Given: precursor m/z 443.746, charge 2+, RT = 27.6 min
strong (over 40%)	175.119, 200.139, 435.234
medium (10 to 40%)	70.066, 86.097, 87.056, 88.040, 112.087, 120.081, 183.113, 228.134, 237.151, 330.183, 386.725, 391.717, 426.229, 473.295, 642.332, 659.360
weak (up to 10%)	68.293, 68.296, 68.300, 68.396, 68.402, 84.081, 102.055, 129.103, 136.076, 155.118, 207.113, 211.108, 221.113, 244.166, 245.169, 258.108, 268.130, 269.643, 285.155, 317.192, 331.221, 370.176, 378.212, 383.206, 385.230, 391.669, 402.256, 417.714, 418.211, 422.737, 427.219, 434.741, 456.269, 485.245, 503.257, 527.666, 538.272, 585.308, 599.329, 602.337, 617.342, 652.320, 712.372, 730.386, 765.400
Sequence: NLGEAARR
Confidence: 99%
Chemical formula: C35H63N15O12
Theoretical neutral mass: 885.4781 Da
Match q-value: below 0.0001
Source protein: Pyridoxal 5'-phosphate synthase subunit PdxS (pdxS, P60797)
Protein positions: 132-139
Protein's organism: Staphylococcus aureus
Residues the ladder does not order: none
Matched peaks: L/I immonium (86.097); a1 (87.056); E immonium (102.055); R-17 immonium (112.087); y1 (175.119); a2 (200.139); b2-17 (211.108); b2 (228.134); y4^2 (237.151); GEA internal (258.108); b3-17 (268.130); b3 (285.155); y6^2 (330.183); y2 (331.221); y7-17^2 (378.212); y3-17 (385.230); y7^2 (386.725); y3 (402.256); prec-18^2 (434.741); prec-17^2 (435.234); y4-17 (456.269); y4 (473.295); y5-17 (585.308); y5 (602.337); y6-17 (642.332); y6 (659.360); b7 (712.372)

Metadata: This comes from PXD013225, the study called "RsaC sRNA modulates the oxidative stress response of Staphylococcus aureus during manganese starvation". The sample was prepared from Staphylococcus aureus. Sample details: material: cytoplasmic proteins; method: label-free nanoLC-MS/MS. Enzyme: trypsin.